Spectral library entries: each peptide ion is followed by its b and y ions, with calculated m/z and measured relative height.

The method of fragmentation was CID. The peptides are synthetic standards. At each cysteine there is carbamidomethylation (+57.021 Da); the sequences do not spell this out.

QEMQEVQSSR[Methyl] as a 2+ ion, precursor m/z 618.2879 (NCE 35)
491.26 999 (y4)
363.20 579 (y3)
590.33 529 (y5)
719.37 490 (y6)
978.47 300 (y8)
847.43 240 (y7)
389.15 200 (b3)
489.74 200 (y8++)
258.11 150 (b2)
276.17 110 (y2)
424.22 110 (y7++)
745.32 90 (b6)
873.38 70 (b7)
517.21 50 (b4)
646.25 40 (b5)
189.13 30 (y1)
554.26 20 (y9++)
960.41 10 (b8)
1047.44 10 (b9)

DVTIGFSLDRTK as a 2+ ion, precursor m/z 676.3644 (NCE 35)
923.49 999 (y8)
569.32 679 (y10++)
618.85 539 (y11++)
719.40 360 (y6)
462.25 310 (y8++)
519.29 300 (y4)
404.26 280 (y3)
866.47 260 (y7)
1036.58 150 (y9)
316.15 140 (b3)
632.37 130 (y5)
720.36 130 (b7)
633.32 90 (b6)
1137.63 90 (y10)
1104.57 80 (b10)
948.47 70 (b9)
1205.62 70 (b11)
215.10 50 (b2)
486.26 40 (b5)
248.16 30 (y2)
429.23 20 (b4)
433.74 20 (y7++)
603.31 20 (b11++)
833.44 20 (b8)
552.79 10 (b10++)

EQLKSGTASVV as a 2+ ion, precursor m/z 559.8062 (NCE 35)
501.27 999 (b10++)
620.33 478 (y7)
748.42 434 (y8)
861.50 348 (y9)
902.46 217 (b9)
217.15 174 (y2)
304.19 174 (y3)
451.73 174 (b9++)
533.29 174 (y6)
371.19 130 (b3)
815.43 130 (b8)
258.11 87 (b2)
322.17 87 (b6++)
375.22 87 (y4)
499.29 87 (b4)
744.39 87 (b7)
476.27 43 (y5)
1001.53 43 (b10)

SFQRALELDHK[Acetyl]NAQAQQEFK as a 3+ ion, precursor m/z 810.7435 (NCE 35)
1060.54 999 (b9)
1069.02 999 (b18++)
1063.52 669 (y9)
684.36 629 (b11++)
741.38 589 (b12++)
840.93 569 (b14++)
685.84 559 (y11++)
832.43 440 (b7)
940.47 420 (b16++)
876.44 370 (b15++)
1142.56 360 (b19++)
949.47 350 (y8)
799.90 320 (y13++)
750.38 280 (y6)
776.90 280 (b13++)
1004.50 270 (b17++)
1233.62 220 (y10)
878.44 200 (y7)
945.52 200 (b8)
1197.60 190 (b10)
599.30 180 (b10++)
294.18 120 (y2)
703.39 120 (b6)
743.36 120 (y12++)
551.28 110 (y4)
679.34 100 (y5)
590.30 90 (b5)
864.42 80 (y14++)
956.48 80 (y16++)
519.27 70 (b4)
617.31 60 (y10++)
423.22 50 (y3)
920.96 40 (y15++)
276.14 30 (y4++)
1370.68 30 (y11)
416.72 20 (b7++)
530.77 20 (b9++)
1098.56 20 (y18++)
1367.71 20 (b11)
260.14 10 (b4++)
340.17 10 (y5++)
363.17 10 (b3)
375.69 10 (y6++)
532.26 10 (y9++)
1034.53 10 (y17++)

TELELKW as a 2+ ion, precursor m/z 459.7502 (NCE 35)
688.40 999 (y5)
231.10 509 (b2)
205.10 310 (y1)
714.40 240 (b6)
575.32 210 (y4)
586.31 210 (b5)
446.28 140 (y3)
344.18 120 (b3)
333.19 80 (y2)
473.22 80 (b4)
344.71 30 (y5++)
357.71 20 (b6++)
817.45 20 (y6)

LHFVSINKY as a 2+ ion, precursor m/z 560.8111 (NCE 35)
870.47 999 (y7)
251.15 699 (b2)
398.22 380 (b3)
504.27 380 (y8++)
470.27 280 (b8++)
723.40 280 (y6)
811.45 240 (b7)
624.34 200 (y5)
497.29 190 (b4)
697.40 150 (b6)
939.54 110 (b8)
269.16 90 (y4++)
537.30 90 (y4)
182.08 80 (y1)
310.18 70 (y2)
424.22 70 (y3)
584.32 60 (b5)
292.66 20 (b5++)
406.23 10 (b7++)